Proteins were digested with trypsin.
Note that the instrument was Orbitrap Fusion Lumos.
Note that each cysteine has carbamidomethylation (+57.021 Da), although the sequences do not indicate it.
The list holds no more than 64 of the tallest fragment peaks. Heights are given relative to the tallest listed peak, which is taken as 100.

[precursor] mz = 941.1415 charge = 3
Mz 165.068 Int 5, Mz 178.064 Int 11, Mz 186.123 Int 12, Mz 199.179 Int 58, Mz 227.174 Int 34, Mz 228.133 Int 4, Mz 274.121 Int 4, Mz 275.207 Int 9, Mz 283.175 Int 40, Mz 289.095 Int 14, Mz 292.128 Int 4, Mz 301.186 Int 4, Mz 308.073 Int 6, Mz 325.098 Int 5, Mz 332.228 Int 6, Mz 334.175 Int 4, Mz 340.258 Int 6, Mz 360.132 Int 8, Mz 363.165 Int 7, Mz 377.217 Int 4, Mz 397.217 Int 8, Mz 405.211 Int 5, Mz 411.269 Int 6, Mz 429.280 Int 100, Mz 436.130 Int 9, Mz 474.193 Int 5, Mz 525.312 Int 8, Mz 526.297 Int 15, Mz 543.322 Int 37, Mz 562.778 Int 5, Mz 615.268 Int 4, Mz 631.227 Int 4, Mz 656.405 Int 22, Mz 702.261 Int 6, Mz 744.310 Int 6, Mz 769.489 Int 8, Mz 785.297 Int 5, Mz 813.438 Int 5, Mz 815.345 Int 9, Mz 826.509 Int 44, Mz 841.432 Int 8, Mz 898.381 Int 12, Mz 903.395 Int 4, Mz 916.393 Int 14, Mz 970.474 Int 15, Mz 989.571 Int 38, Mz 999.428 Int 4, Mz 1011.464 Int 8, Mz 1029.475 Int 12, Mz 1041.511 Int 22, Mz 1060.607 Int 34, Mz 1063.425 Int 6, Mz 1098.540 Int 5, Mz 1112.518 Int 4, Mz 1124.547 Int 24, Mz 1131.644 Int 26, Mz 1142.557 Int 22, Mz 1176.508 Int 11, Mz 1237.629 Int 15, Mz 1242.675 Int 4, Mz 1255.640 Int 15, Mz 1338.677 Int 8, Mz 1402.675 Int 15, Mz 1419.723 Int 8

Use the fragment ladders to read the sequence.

The neutral mass calculated from the precursor m/z 941.1415 and charge 3+ is 2820.403 Da.

y-ion series, C-terminus onward, starting at 19.018 (water plus a proton):
y2 275.207: +256.189 = perhaps K + K
y3 332.228: +57.021 = G
y4 429.280: +97.052 = P
y5 543.322: +114.042 = N
y6 656.405: +113.083 = L/I
y7 769.489: +113.084 = L/I
y8 826.509: +57.020 = G
y9 989.571: +163.062 = Y
y10 1060.607: +71.036 = A
y11 1131.644: +71.037 = A
y13 1419.723: +288.079 = maybe C(+57.02) + Q; order not shown
Last y ion to whole peptide (MH+): 1401.69 = a gap, left open

In the b series, reading runs from the N-terminus and begins at a proton (1.007):
b2 227.174: +226.167 = perhaps L/I + L/I
b3 340.258: +113.084 = L/I
b? 841.432: +501.174 = a gap, left open
b? 970.474: +129.042 = E
b? 1041.511: +71.037 = A
b? 1142.557: +101.046 = T
b? 1255.640: +113.083 = L/I
b? 1402.675: +147.035 = M(+15.99)

Result: (226.167 Da)L(501.174 Da)EATLM[Oxidation](288.079 Da)AAYGLLNPG(256.189 Da), incomplete where a mass is shown. L stands for leucine or isoleucine, which have the same mass.

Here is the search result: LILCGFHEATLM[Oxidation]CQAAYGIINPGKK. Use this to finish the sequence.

LI accounts for the 226.167 gap (calc. 226.168).
C[Carbamidomethyl]GFH accounts for the 501.174 gap (calc. 501.179).
C[Carbamidomethyl]Q accounts for the 288.079 gap (calc. 288.089).
KK accounts for the 256.189 gap (calc. 256.190).
Whole peptide: calculated 2820.412 Da, measured 2820.403.

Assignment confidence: 0.99
Peak labels: {"275.207": "y2", "332.228": "y3", "429.280": "y4", "543.322": "y5", "656.405": "y6", "769.489": "y7", "826.509": "y8", "989.571": "y9", "1060.607": "y10", "1131.644": "y11", "1419.723": "y13", "227.174": "b2", "340.258": "b3", "841.432": "b7", "970.474": "b8", "1041.511": "b9", "1142.557": "b10", "1255.640": "b11", "1402.675": "b12", "411.269": "y4-H2O", "526.297": "y5-NH3", "1242.675": "y12-NH3", "1124.547": "b10-H2O", "562.778": "b10-H2O 2+", "1237.629": "b11-H2O", "1338.677": "b12-CH4SO", "199.179": "a2", "813.438": "a7", "186.123": "int. GK", "228.133": "int. IN", "274.121": "int. LC", "283.175": "int. PGK", "289.095": "int. CQ", "292.128": "int. AYG", "308.073": "int. M[Oxidation]C", "334.175": "int. YGI", "360.132": "int. CQA", "363.165": "int. AAYG", "397.217": "int. NPGK", "405.211": "int. AYGI", "436.130": "int. M[Oxidation]CQ"}